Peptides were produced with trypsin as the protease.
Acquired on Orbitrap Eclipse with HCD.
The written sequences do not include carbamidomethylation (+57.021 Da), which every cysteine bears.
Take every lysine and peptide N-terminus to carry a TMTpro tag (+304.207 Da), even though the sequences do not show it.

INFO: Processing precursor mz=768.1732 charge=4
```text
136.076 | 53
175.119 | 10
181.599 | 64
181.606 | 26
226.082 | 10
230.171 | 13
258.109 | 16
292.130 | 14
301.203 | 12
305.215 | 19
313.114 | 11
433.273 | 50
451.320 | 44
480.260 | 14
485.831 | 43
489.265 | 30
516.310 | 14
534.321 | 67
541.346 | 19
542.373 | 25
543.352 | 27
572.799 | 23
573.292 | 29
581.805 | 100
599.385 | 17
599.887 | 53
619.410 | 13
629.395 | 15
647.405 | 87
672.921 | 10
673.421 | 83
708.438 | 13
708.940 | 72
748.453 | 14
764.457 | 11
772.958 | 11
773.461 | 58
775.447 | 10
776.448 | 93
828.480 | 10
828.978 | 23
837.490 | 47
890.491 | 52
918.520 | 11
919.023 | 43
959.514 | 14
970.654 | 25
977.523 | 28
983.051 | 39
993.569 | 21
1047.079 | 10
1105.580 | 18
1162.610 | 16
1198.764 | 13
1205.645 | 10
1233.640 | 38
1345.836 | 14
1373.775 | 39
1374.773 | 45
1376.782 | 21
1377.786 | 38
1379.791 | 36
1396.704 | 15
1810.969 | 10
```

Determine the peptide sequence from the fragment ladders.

For precursor m/z 768.1732 and charge 4+: neutral mass 3068.664 Da.

Take water plus a proton (19.018) as the start and read the y series from the C-terminus:
y1 451.320: +432.302 = K(+304.21)
y3 970.654: +519.334 = a gap that may be K(+304.21) + S (this step gives no order)
y5 1198.764: +228.110 = a gap that may be D + L/I, or E + V, or M + P (this step gives no order)
y6 1345.836: +147.072 = F
Remainder from the last y ion to MH+: 1723.83 = a gap that this step does not resolve

With a proton (1.007) as the starting point, the b ladder from the N-terminus reads:
b1 433.273: +432.266 = Q with the terminal +304.21
b2 534.321: +101.048 = T
b3 647.405: +113.084 = L/I
b4 776.448: +129.043 = E
b5 890.491: +114.043 = N
b6 977.523: +87.032 = S
b7 1105.580: +128.057 = Q
b8 1162.610: +57.030 = G
b9 1233.640: +71.030 = A
b10 1396.704: +163.064 = Y

b 1396.704 plus y 1345.836 differs from the neutral mass plus two protons by 328.14 = a gap that this step does not resolve

Partial sequence: QTLENSQGAY[328.14 Da]F[228.110 Da][519.334 Da]K. Mass does not tell L from I, so L stands for either.

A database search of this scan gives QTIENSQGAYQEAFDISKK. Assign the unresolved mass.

- QEA: calculated 328.138, observed 328.14
- DI: calculated 228.111, observed 228.110
- SK(+304.21): calculated 519.334, observed 519.334
Calculated mass 3068.660 Da; observed 3068.664 Da.

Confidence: near certain
Annotated peaks: 451.320 = y1, 970.654 = y3, 485.831 = y3(2+), 542.373 = y4(2+), 1198.764 = y5, 599.887 = y5(2+), 1345.836 = y6, 673.421 = y6(2+), 708.940 = y7(2+), 773.461 = y8(2+), 837.490 = y9(2+), 919.023 = y10(2+), 983.051 = y12(2+), 1047.079 = y13(2+), 433.273 = b1, 534.321 = b2, 647.405 = b3, 776.448 = b4, 890.491 = b5, 977.523 = b6, 1105.580 = b7, 1162.610 = b8, 1233.640 = b9, 1396.704 = b10, 764.457 = y8-H2O(2+), 828.480 = y9-H2O(2+), 828.978 = y9-NH3(2+), 516.310 = b2-H2O, 629.395 = b3-H2O, 959.514 = b6-H2O, 619.410 = a3, 748.453 = a4, 1205.645 = a9, 258.109 = internal QE, 292.130 = internal YQ, 136.076 = imm(Y), 305.215 = whole tag